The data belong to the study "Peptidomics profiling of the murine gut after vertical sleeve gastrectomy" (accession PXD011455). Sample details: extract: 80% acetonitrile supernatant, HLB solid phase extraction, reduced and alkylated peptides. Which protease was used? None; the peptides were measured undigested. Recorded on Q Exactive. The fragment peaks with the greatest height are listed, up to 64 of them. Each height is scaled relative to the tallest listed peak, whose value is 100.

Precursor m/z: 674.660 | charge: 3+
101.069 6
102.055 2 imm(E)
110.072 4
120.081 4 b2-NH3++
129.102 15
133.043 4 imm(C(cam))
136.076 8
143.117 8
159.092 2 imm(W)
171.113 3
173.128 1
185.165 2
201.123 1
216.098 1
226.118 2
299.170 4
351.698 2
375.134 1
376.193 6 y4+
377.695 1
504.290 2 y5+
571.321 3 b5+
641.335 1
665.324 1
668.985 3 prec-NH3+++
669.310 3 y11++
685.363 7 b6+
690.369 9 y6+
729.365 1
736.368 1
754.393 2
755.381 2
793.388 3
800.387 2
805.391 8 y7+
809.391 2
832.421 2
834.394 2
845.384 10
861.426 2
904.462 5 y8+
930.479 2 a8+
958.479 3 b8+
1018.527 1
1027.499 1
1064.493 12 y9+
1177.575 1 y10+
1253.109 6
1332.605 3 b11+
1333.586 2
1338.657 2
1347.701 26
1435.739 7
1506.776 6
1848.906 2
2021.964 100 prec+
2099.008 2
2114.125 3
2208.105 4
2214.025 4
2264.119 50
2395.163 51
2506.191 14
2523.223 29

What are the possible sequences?
RVESVNC(cam)IC(cam)VDWKGGSR, 99%

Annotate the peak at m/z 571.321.
m/z: 571.321 | Ion: b5+ | Description: the first 5 residues (RVESV), charge 1+

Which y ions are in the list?
y4, y5, y6, y7, y8, y9, y10 and y11.